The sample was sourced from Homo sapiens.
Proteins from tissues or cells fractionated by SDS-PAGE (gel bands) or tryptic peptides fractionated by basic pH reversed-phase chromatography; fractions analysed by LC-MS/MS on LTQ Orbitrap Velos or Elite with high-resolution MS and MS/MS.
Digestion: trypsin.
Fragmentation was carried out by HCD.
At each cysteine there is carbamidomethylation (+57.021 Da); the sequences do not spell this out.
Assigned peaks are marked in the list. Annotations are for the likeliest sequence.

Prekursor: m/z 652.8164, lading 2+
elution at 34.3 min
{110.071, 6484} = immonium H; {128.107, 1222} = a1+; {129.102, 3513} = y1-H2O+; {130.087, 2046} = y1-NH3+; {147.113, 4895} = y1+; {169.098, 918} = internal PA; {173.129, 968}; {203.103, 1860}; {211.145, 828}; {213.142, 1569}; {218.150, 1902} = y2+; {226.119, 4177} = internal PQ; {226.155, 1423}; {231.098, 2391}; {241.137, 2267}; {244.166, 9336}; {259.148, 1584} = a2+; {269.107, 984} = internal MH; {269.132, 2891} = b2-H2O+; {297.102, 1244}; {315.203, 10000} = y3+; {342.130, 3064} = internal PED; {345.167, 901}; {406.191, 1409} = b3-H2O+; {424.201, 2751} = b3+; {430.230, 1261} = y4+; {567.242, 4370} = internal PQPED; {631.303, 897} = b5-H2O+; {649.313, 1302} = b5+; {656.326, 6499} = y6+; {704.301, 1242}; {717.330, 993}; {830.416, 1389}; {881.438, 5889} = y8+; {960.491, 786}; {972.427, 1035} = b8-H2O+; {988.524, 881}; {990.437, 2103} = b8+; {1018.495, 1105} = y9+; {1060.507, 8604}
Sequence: [Acetyl]-LMHPQPEDPAK (prob. 99%)
Calculated mass: 1303.6231 Da
Mass error: -3.7 ppm
Explained intensity: 66%
Protein's organism: Homo sapiens
Observed mass: 1303.618 Da
Order taken from the database: L1-M2, P4-Q5, P6-E7